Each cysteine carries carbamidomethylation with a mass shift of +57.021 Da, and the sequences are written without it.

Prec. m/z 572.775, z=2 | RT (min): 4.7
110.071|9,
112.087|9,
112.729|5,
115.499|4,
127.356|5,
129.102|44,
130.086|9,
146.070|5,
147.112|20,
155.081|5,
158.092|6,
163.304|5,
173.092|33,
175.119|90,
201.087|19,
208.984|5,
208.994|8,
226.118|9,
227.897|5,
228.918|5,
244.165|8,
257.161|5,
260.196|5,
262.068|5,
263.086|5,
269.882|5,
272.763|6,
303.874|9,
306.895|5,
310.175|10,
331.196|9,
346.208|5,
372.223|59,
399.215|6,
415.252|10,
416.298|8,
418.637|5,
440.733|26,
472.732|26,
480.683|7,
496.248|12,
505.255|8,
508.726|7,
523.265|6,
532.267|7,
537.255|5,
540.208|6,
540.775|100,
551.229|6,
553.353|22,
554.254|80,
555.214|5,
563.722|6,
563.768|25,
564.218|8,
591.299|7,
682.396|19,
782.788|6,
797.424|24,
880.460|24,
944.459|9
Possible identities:
* AEM(+15.99)DEHRLK - very high, 99%
Matched intensity: 49%
Bond coverage: 8 of 8
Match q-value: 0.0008
Protein match: Serine/threonine-protein kinase TAO3 (TAOK3, Q9H2K8)
Position in protein: 484-492
Taxon: Homo sapiens
Residues whose order the peaks leave open: none
Assigned peaks:
540.775 → parent-CH4SO++
129.102 → y(1)-H2O
173.092 → a(2)
472.732 → y(7)++
440.733 → y(7)-CH4SO++
563.768 → parent-H2O++
880.460 → y(7)-CH4SO
797.424 → y(6)
553.353 → y(4)
147.112 → y(1)
682.396 → y(5)
201.087 → b(2)
110.071 → immonium H
130.086 → y(1)-NH3
944.459 → y(7)
112.087 → immonium R-NH3
416.298 → y(3)
505.255 → y(8)-CH4SO++
399.215 → y(6)++
537.255 → y(8)++
260.196 → y(2)

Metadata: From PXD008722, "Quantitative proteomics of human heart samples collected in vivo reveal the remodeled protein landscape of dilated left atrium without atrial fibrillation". Taxonomy: Homo sapiens. Tissue homogenized, TCA precipitated, reduced/alkylated, Lys-C/trypsin in-solution digest, C18 SepPak desalting, high-pH reversed-phase prefractionation into 12 fractions; nano-LC C18 1 h gradient, Q Exactive HF, positive ESI, data-dependent Top12 HCD. The sample: material: right atrium biopsy; clinical group: mitral valve regurgitation; fraction: 8. The peptides come from proteins digested with trypsin. The fragmentation method was HCD.